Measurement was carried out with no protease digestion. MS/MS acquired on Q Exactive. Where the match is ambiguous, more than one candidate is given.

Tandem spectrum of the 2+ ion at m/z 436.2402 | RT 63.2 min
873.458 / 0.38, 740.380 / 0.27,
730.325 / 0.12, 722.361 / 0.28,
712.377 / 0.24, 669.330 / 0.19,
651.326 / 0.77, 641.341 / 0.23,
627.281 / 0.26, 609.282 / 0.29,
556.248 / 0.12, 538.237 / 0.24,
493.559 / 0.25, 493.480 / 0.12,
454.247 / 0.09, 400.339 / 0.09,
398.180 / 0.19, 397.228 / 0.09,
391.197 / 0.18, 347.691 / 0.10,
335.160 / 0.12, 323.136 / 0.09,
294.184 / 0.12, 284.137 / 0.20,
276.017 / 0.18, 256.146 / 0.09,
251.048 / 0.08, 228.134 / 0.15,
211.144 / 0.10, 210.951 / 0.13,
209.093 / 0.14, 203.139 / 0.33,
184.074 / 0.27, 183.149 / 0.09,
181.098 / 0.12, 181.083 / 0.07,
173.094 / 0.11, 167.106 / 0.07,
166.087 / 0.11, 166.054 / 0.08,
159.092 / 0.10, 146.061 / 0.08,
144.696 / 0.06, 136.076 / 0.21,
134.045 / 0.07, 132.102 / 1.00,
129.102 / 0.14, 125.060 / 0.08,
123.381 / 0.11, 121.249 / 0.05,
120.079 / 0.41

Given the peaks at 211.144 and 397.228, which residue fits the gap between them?
The match is tryptophan (W): gap 186.084, residue mass 186.079.

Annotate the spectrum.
{"132.10": "y(1) +L", "203.14": "y(2) +A", "211.14": "b(2) +LP", "397.23": "b(3) +W", "454.25": "b(4) +G", "669.33": "b(7) +GGT", "740.38": "b(8) +A", "651.33": "b(7)-H2O", "722.36": "b(8)-H2O", "183.15": "a(2)", "641.34": "a(7)", "712.38": "a(8)", "398.18": "int. PWGG", "159.09": "W immonium"}

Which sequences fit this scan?
#1 LPWGGGTAL [0.99]

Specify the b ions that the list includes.
b2, b3, b4, b7 and b8.

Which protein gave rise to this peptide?
Vesicle transport protein SFT2C (SFT2D3, Q587I9), residues 188 to 196.

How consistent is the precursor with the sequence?
The theoretical m/z is 436.2373, which gives an error of +6.8 ppm.